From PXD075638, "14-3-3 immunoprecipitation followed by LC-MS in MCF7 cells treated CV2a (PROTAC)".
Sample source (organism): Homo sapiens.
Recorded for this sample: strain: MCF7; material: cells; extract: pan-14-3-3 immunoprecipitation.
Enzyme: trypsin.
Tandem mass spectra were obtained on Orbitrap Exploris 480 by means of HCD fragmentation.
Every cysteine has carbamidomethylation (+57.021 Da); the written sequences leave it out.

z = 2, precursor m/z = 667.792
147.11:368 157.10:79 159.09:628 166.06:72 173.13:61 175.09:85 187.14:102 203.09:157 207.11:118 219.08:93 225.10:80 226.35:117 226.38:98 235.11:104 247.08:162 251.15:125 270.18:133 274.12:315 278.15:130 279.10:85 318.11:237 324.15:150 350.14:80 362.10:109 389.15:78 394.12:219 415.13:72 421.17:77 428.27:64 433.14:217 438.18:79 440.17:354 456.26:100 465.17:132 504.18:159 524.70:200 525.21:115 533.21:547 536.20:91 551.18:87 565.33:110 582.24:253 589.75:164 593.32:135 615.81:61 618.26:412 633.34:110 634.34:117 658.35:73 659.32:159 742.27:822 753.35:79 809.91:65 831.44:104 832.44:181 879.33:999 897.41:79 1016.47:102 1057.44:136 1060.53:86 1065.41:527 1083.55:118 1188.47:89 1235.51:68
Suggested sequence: VGIWHCGSCMK
Confidence in the match: 99%
PTMs: only the fixed ones | Formula: C56H87N17O15S3 | Bond coverage: 9 of 10 | Protein's organism: Homo sapiens
Annotated peaks: 147.11 = y1, 278.15 = y2, 438.18 = y3, 582.24 = y5, 742.27 = y6, 879.33 = y7, 440.17 = y7^2, 1065.41 = y8, 533.21 = y8^2, 589.75 = y9^2, 1235.51 = y10, 618.26 = y10^2, 157.10 = b2, 270.18 = b3, 456.26 = b4, 593.32 = b5, 753.35 = b6, 897.41 = b8, 1057.44 = b9, 1188.47 = b10, 524.70 = y8-NH3^2, 428.27 = a4, 565.33 = a5, 324.15 = internal-WH, 159.09 = imm W